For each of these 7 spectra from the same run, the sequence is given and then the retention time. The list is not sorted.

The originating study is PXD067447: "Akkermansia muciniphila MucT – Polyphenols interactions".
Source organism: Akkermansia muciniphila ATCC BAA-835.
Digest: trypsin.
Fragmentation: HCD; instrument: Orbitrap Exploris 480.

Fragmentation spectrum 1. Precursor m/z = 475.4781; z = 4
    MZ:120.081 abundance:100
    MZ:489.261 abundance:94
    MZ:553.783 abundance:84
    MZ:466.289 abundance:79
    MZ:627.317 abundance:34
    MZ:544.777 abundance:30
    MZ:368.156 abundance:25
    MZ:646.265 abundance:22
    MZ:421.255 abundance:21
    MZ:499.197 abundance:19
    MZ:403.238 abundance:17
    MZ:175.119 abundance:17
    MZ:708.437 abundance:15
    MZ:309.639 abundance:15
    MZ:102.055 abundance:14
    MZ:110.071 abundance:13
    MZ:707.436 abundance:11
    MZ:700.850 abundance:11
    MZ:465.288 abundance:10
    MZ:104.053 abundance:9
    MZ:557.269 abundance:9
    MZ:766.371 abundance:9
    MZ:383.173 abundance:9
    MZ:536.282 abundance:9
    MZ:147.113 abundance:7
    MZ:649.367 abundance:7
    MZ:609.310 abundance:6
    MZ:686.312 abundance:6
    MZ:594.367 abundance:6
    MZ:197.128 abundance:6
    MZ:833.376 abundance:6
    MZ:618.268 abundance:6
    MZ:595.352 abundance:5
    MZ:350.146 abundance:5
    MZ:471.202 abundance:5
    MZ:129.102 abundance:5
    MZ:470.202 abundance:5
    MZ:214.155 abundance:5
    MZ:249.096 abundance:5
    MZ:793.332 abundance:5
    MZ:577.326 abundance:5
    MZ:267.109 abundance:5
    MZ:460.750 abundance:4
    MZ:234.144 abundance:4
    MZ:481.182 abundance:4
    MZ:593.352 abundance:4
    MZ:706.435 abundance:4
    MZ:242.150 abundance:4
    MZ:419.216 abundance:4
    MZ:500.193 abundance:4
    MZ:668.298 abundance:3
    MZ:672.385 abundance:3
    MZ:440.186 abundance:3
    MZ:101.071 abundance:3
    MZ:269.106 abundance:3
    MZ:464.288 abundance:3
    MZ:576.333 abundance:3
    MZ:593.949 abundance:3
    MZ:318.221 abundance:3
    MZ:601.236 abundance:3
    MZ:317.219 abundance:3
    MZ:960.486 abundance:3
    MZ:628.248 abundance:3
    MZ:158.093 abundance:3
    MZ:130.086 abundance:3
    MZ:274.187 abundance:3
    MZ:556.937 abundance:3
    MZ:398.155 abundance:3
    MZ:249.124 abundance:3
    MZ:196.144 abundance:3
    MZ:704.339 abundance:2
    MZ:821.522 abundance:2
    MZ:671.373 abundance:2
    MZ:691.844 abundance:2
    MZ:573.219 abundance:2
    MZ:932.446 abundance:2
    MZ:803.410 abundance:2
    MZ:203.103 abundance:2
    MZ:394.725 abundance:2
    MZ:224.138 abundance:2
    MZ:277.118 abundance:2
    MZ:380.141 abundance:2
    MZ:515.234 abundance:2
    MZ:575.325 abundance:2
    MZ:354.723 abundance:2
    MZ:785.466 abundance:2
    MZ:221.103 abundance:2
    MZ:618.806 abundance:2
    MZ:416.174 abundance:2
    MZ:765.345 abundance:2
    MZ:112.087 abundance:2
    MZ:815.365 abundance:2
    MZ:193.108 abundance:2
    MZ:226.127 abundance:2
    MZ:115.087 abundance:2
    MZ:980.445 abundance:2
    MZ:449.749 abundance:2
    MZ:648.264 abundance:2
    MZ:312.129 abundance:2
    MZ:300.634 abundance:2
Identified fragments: 175.119 y1+; 274.187 y2+; 421.255 y3+; 536.282 y4+; 649.367 y5+; 403.238 y6++; 460.750 y7++; 489.261 y8++; 553.783 y9++; 627.317 y10++; 700.850 y11++; 766.371 y12++; 556.937 y13+++; 368.156 b3+; 499.197 b4+; 646.265 b5+; 793.332 b6+; 158.093 y1-NH3+; 394.725 y6-NH3++; 960.486 y8-NH3+; 544.777 y9-H2O++; 618.806 y10-NH3++; 691.844 y11-H2O++; 350.146 b3-H2O+; 481.182 b4-H2O+; 628.248 b5-H2O+; 203.103 a2+; 471.202 a4+; 618.268 a5+; 249.096 internal-EH-H2O; 249.124 internal-FE-CO; 267.109 internal-EH; 269.106 internal-HM; 277.118 internal-FE; 416.174 internal-HMF; 102.055 imm. E; 104.053 imm. M; 110.071 imm. H; 112.087 imm. R-NH3; 120.081 imm. F
Candidate peptides:
#1 TEHMFFEGDRIDFVR: 0.99
tR = 30.9 min

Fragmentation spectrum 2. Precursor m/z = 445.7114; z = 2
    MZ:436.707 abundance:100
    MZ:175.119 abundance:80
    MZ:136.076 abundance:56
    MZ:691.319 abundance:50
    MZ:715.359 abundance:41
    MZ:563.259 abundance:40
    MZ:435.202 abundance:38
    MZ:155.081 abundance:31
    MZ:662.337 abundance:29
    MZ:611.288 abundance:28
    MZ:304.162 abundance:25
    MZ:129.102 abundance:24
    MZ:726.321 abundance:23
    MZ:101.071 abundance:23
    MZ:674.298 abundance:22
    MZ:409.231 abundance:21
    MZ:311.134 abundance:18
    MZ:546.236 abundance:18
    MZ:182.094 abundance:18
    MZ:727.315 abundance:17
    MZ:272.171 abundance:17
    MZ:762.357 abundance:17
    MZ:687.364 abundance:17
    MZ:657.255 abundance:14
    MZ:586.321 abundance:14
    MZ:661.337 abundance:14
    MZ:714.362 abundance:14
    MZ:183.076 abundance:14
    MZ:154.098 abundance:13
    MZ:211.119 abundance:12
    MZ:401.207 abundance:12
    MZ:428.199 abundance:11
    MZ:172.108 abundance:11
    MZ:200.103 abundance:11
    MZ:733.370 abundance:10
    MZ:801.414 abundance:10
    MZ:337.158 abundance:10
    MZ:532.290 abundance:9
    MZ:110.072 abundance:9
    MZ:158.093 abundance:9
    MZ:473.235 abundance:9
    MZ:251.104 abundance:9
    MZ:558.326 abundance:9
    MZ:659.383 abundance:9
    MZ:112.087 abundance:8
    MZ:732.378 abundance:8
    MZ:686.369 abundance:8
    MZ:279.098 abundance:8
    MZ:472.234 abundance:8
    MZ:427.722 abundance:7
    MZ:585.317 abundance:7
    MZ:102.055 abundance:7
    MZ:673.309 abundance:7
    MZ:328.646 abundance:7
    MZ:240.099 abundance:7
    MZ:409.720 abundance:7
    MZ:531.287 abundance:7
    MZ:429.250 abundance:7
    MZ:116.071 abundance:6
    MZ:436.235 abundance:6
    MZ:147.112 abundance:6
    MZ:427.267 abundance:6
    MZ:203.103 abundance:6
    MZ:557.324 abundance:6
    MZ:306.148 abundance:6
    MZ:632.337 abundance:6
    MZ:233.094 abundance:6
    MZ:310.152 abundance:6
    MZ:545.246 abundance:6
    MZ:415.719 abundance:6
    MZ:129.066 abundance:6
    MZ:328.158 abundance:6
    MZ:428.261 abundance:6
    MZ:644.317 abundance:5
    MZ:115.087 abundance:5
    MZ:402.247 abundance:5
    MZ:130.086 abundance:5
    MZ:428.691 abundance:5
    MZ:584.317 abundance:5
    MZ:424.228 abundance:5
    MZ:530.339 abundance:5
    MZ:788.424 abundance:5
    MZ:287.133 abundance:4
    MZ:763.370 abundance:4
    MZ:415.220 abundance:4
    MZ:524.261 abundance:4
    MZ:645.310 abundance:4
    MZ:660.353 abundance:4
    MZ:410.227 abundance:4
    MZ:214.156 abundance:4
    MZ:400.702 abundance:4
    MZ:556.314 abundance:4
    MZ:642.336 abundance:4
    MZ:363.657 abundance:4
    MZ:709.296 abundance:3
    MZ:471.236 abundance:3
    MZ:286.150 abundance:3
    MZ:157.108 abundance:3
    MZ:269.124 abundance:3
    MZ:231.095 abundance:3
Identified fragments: 175.119 y1+; 304.162 y2+; 435.202 y3+; 563.259 y4+; 691.319 y5+; 762.357 y6+; 200.103 b2+; 328.158 b3+; 157.108 y1-H2O+; 158.093 y1-NH3+; 286.150 y2-H2O+; 287.133 y2-NH3+; 545.246 y4-H2O+; 546.236 y4-NH3+; 673.309 y5-H2O+; 674.298 y5-NH3+; 337.158 y5-H2O++; 182.094 b2-H2O+; 183.076 b2-NH3+; 310.152 b3-H2O+; 311.134 b3-NH3+; 101.071 a1+; 172.108 a2+; 436.707 prec-H2O++; 102.055 imm. E; 112.087 imm. R-NH3
Candidate peptides:
#1 QAQQMER: 0.99
tR = 7.3 min

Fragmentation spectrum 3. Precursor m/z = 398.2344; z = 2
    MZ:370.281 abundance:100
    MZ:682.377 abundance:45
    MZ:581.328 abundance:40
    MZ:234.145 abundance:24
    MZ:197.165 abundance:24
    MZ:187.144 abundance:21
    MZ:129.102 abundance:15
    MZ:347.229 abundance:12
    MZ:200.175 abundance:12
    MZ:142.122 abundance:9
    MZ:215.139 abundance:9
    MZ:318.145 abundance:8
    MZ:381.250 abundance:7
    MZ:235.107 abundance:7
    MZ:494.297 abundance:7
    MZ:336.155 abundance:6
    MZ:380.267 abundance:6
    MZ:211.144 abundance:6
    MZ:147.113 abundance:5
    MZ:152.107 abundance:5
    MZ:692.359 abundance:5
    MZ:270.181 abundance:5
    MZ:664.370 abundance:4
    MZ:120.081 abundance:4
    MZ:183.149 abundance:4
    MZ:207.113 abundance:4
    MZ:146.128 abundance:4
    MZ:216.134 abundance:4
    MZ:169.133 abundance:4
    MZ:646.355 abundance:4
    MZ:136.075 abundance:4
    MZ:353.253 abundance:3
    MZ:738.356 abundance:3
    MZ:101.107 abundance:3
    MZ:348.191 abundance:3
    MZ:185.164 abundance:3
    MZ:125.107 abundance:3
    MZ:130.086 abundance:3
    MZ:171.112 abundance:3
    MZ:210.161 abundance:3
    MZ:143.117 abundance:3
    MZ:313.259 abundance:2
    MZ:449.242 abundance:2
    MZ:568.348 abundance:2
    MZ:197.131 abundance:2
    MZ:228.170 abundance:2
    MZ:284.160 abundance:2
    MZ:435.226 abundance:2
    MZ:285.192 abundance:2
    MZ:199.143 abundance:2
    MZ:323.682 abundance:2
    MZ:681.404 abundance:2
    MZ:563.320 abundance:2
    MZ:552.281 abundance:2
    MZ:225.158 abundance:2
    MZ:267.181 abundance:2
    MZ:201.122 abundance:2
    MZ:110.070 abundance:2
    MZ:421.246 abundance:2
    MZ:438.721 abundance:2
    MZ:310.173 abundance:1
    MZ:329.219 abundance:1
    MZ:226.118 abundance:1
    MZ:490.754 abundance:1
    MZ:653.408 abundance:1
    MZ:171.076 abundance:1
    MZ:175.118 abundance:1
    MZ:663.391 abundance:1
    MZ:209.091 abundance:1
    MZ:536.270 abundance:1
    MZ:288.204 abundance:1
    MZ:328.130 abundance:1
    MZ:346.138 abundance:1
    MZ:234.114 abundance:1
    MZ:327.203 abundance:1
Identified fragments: 147.113 y1+; 234.145 y2+; 347.229 y3+; 494.297 y4+; 581.328 y5+; 682.377 y6+; 215.139 b2+; 449.242 b4+; 129.102 y1-H2O+; 130.086 y1-NH3+; 216.134 y2-H2O+; 329.219 y3-H2O+; 563.320 y5-H2O+; 664.370 y6-H2O+; 197.131 b2-H2O+; 284.160 b3-H2O+; 187.144 a2+; 421.246 a4+; 318.145 internal-TSF-H2O; 336.155 internal-TSF; 348.191 internal-SFI; 435.226 internal-SFIS; 101.107 imm. K; 120.081 imm. F
Candidate peptides:
#1 LTSFISK: 0.99
tR = 19.6 min

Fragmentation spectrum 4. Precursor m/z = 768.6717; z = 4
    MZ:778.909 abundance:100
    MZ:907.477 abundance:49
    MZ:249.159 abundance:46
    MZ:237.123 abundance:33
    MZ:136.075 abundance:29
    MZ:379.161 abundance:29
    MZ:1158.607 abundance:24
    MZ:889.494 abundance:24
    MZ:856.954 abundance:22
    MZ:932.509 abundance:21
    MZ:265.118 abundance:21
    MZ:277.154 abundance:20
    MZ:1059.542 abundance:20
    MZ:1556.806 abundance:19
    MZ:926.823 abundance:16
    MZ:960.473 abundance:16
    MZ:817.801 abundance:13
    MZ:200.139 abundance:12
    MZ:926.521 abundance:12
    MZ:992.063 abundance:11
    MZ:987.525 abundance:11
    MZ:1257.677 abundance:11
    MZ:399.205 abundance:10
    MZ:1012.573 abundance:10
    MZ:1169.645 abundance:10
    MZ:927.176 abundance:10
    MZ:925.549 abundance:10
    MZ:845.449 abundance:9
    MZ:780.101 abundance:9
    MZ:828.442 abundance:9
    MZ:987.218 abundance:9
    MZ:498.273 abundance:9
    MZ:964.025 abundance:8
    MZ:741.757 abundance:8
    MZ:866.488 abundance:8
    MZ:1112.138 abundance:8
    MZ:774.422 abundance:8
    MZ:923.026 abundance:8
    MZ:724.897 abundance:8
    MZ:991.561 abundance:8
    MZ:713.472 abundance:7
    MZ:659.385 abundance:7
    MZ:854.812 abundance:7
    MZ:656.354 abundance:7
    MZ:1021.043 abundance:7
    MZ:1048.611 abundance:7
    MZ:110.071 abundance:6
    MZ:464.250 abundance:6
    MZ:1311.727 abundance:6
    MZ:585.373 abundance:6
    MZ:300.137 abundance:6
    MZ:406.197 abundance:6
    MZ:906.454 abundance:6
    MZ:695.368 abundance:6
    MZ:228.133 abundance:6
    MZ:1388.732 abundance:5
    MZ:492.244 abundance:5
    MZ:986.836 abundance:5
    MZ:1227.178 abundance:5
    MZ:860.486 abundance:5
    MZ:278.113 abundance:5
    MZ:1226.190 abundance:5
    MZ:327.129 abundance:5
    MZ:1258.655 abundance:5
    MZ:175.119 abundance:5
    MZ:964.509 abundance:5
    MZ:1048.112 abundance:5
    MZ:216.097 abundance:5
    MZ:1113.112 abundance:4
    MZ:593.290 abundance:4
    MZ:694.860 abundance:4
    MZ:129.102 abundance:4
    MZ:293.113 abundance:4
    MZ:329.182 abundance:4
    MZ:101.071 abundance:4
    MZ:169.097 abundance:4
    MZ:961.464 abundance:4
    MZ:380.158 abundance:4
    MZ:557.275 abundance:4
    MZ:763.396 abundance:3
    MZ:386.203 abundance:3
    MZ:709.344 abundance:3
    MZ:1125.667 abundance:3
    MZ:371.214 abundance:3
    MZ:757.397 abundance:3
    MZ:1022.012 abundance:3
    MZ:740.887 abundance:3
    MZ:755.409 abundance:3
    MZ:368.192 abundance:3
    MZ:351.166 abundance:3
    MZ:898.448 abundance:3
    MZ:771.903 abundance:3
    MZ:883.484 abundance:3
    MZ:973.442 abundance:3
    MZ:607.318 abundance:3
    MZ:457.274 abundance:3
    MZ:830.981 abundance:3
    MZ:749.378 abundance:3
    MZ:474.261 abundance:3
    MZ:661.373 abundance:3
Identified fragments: 175.119 y1+; 585.373 y5+; 713.472 y6+; 925.549 y8+; 1012.573 y9+; 1125.667 y10+; 1311.727 y12+; 724.897 y13++; 774.422 y14++; 830.981 y15++; 866.488 y16++; 923.026 y17++; 991.561 y18++; 661.373 y18+++; 1048.112 y19++; 1112.138 y21++; 741.757 y21+++; 1169.645 y22++; 780.101 y22+++; 1226.190 y23++; 817.801 y23+++; 860.486 y24+++; 889.494 y25+++; 932.509 y26+++; 277.154 b2+; 406.197 b3+; 498.273 y9-NH3++; 249.159 a2+; 329.182 internal-SQL; 101.071 imm. Q; 110.071 imm. H; 136.075 imm. Y; 992.063 y18++ isotope; 1048.611 y19++ isotope
Candidate peptides:
#1 LYESQLDGALHLALVHGEISPDKPTLVR: 0.99
Another precursor seems to contribute: TYNITGVPAMVVVDADGKELGR, charge 3, m/z 769.06; its peaks: 265.118 b2+; 379.161 b3+; 492.244 b4+; 593.290 b5+; 659.385 y6+; 845.449 y8+; 960.473 y9+; 1059.542 y10+; 1158.607 y11+; 1257.677 y12+; 1556.806 y15+
tR = 36.0 min

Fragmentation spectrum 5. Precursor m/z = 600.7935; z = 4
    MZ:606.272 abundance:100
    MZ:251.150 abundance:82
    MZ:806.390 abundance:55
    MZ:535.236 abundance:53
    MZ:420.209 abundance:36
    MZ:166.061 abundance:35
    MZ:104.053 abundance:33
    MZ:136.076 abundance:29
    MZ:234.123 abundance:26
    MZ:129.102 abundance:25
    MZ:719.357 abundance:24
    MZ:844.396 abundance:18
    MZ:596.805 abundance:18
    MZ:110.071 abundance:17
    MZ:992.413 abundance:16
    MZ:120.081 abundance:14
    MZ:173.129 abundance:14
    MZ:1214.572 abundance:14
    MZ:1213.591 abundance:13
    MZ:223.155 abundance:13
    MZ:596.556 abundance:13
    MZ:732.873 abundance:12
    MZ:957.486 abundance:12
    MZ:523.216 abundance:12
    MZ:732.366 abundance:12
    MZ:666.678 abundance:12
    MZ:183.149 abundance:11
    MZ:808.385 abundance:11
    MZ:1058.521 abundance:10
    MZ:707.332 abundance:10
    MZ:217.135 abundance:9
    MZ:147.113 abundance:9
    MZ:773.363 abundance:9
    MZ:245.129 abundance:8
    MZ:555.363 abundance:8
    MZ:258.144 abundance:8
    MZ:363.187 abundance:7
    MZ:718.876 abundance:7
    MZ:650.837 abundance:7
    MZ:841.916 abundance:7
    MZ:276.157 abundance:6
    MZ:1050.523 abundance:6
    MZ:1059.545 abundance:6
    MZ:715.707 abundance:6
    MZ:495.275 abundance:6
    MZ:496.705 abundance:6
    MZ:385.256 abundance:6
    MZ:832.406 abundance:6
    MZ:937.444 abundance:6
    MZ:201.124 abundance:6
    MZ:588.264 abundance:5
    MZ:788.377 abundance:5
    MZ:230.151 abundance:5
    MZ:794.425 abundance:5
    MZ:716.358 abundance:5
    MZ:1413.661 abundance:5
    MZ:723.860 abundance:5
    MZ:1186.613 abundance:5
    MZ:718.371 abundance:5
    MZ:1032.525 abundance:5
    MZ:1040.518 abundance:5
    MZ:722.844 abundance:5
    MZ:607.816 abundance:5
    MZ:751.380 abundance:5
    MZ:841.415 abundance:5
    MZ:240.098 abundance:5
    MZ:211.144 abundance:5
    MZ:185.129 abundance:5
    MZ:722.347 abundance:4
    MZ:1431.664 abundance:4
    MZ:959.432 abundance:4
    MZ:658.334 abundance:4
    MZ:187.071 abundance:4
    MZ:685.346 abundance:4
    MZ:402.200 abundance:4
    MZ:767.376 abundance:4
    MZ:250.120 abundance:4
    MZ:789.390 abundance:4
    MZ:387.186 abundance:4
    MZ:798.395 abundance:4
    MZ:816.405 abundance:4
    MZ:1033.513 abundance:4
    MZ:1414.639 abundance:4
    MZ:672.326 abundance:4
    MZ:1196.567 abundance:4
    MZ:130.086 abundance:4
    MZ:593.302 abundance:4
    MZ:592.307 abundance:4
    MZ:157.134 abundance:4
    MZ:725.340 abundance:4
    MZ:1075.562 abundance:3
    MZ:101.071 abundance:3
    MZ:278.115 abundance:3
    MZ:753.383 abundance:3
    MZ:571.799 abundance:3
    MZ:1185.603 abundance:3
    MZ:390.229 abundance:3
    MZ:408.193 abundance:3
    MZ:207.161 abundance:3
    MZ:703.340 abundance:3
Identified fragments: 147.113 y1+; 276.157 y2+; 363.187 y3+; 420.209 y4+; 535.236 y5+; 606.272 y6+; 719.357 y7+; 806.390 y8+; 937.444 y9+; 722.347 y13++; 251.150 b2+; 495.275 b4+; 658.334 b5+; 773.363 b6+; 387.186 b6++; 844.396 b7+; 957.486 b8+; 1058.521 b9+; 1186.613 b10+; 650.837 b11++; 732.366 b12++; 841.415 b14++; 129.102 y1-H2O+; 130.086 y1-NH3+; 258.144 y2-H2O+; 402.200 y4-H2O+; 588.264 y6-H2O+; 788.377 y8-H2O+; 1040.518 b9-H2O+; 723.860 b12-NH3++; 789.390 b13-NH3++; 832.406 b14-H2O++; 223.155 a2+; 816.405 a7+; 157.134 internal-AL-CO; 173.129 internal-SL-CO; 185.129 internal-AL; 187.071 internal-DA; 201.124 internal-SL; 217.135 internal-PF-CO; 230.151 internal-TK; 245.129 internal-PF; 250.120 internal-NY-CO; 278.115 internal-NY; 408.193 internal-PFY; 523.216 internal-PFYD; 104.053 imm. M; 110.071 imm. H; 120.081 imm. F; 136.076 imm. Y; 722.844 y13++ isotope; 732.873 b12++ isotope; 841.916 b14++ isotope
Candidate peptides:
#1 IHPFYDALTKNYMSLADGSEK: 0.99
tR = 34.3 min

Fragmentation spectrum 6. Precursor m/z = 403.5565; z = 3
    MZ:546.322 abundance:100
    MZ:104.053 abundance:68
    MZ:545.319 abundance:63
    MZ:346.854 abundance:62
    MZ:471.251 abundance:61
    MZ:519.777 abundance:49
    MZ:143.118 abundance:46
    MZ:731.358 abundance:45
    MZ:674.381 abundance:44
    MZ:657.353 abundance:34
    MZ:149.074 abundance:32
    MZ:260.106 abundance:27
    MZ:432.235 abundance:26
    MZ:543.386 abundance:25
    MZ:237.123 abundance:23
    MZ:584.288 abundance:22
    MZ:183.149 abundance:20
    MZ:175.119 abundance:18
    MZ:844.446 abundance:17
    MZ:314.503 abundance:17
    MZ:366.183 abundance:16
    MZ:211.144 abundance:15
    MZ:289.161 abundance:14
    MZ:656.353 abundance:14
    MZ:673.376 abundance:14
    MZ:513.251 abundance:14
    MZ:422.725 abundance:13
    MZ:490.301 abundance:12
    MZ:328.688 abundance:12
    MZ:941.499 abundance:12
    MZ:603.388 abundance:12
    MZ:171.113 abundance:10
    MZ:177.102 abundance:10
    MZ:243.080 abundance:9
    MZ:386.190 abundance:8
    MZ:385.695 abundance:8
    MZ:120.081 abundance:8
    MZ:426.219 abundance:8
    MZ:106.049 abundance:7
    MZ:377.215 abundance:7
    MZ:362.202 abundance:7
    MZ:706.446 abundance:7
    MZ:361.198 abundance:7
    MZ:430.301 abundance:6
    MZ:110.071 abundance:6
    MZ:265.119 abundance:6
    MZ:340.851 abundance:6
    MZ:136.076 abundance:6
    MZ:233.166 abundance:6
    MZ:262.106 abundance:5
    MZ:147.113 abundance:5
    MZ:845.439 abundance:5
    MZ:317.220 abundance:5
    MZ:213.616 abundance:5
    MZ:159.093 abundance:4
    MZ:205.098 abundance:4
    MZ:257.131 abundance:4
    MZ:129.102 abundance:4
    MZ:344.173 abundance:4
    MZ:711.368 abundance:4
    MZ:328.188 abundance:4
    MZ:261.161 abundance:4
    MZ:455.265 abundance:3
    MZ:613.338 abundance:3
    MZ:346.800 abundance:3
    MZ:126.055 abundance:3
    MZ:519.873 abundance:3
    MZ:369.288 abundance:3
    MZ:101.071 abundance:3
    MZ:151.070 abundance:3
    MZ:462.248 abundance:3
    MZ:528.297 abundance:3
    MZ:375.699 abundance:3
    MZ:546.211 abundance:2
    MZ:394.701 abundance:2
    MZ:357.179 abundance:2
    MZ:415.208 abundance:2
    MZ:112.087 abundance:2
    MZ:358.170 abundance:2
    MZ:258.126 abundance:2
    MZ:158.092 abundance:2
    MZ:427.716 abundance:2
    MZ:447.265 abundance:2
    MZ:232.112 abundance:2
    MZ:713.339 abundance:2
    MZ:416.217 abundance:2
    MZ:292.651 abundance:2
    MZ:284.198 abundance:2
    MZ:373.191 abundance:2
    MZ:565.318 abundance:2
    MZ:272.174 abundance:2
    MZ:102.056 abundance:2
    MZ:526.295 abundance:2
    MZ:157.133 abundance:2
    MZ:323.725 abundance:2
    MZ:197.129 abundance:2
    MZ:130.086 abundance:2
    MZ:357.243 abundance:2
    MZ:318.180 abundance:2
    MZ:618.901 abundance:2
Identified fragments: 175.119 y1+; 289.161 y3+; 426.219 y4+; 213.616 y4++; 513.251 y5+; 257.131 y5++; 584.288 y6+; 292.651 y6++; 731.358 y7+; 366.183 y7++; 844.446 y8+; 422.725 y8++; 941.499 y9+; 471.251 y9++; 314.503 y9+++; 519.777 y10++; 346.854 y10+++; 171.113 b2+; 158.092 y1-NH3+; 205.098 y4-NH3++; 713.339 y7-H2O+; 357.179 y7-H2O++; 462.248 y9-H2O++; 143.118 a2+; 455.265 internal-PPLF; 613.338 internal-PPLFAS; 110.071 imm. H; 112.087 imm. R-NH3; 120.081 imm. F
Candidate peptides:
#1 GLPPLFASHGGR: 0.99
tR = 26.3 min

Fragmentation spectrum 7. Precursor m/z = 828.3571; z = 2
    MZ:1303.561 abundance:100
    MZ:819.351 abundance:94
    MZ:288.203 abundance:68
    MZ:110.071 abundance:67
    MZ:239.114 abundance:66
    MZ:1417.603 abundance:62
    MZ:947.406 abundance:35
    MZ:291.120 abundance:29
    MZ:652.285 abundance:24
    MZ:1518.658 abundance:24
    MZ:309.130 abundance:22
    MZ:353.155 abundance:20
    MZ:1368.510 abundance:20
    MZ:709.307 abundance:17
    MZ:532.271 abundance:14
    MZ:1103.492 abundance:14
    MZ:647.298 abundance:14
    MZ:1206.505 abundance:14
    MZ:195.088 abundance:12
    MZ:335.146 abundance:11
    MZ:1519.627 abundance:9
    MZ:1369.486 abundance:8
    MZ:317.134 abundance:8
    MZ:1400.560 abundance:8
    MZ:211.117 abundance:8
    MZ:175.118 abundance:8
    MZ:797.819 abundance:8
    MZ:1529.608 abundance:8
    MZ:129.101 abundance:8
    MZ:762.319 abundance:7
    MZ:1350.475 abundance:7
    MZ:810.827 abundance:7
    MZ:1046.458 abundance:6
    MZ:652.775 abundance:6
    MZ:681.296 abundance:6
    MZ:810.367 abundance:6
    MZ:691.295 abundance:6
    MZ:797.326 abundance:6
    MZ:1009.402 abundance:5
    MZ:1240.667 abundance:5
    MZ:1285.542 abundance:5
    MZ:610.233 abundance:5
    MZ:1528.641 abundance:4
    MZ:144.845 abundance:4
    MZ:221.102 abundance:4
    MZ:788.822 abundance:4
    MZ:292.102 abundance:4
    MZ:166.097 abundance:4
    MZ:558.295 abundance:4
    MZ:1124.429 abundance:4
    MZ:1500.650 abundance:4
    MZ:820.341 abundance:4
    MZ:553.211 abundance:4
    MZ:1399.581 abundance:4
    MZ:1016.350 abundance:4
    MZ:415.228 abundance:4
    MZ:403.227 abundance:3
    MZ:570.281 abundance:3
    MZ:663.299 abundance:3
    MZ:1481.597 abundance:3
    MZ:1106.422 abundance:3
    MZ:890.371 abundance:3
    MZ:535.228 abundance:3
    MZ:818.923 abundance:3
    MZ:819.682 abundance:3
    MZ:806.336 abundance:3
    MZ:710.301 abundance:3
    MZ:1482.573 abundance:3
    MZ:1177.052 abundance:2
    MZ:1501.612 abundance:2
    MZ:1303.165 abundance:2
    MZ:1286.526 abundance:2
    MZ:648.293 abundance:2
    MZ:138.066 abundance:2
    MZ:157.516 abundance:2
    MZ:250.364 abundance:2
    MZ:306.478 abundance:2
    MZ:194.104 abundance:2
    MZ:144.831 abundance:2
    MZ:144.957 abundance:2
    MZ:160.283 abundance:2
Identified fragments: 175.118 y1+; 288.203 y2+; 403.227 y3+; 532.271 y4+; 647.298 y5+; 762.319 y6+; 890.371 y7+; 947.406 y8+; 1046.458 y9+; 1103.492 y10+; 1206.505 y11+; 1303.561 y12+; 652.285 y12++; 1417.603 y13+; 1518.658 y14+; 239.114 b2+; 353.155 b3+; 553.211 b5+; 610.233 b6+; 709.307 b7+; 1009.402 b10+; 1124.429 b11+; 1368.510 b13+; 1481.597 b14+; 1285.542 y12-H2O+; 1286.526 y12-NH3+; 1399.581 y13-H2O+; 1400.560 y13-NH3+; 1500.650 y14-H2O+; 1501.612 y14-NH3+; 221.102 b2-H2O+; 335.146 b3-H2O+; 691.295 b7-H2O+; 1106.422 b11-H2O+; 1350.475 b13-H2O+; 211.117 a2+; 819.351 prec-H2O++; 110.071 imm. H
Candidate peptides:
#1 HTNPCGVGQDDEDLR: 0.99
tR = 13.8 min